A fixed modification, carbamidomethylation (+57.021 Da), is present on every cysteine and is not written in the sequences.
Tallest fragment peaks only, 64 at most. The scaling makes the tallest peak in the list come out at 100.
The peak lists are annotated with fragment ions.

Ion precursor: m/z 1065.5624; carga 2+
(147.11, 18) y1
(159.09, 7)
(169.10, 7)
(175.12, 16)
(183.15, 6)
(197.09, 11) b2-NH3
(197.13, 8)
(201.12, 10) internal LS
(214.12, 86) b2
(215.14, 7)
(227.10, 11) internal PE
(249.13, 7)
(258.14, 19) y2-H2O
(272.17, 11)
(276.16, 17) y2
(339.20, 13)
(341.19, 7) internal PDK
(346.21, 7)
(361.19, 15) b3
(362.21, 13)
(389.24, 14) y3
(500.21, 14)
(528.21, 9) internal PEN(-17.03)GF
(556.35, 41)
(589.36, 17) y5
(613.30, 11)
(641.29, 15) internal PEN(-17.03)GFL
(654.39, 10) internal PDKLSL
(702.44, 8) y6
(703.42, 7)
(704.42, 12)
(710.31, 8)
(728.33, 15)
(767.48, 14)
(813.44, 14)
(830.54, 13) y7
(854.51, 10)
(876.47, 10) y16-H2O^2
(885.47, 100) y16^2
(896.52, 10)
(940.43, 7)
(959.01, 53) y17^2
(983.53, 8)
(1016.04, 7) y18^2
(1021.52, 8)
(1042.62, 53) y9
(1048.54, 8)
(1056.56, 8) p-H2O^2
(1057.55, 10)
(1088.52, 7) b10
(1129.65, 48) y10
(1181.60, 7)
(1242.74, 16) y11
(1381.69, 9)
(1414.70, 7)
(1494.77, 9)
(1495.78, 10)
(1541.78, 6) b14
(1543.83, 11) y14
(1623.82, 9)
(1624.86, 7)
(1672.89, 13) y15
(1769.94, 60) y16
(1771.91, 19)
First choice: VNFPEN(-17.03)GFLSPDKLSLLEK, probability 70%; alternatively other, probability 30%

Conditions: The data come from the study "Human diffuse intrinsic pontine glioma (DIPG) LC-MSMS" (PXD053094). Sampled organism(s): Homo sapiens. For digestion, trypsin was used. Tandem mass spectra were obtained on Q Exactive HF by means of HCD fragmentation.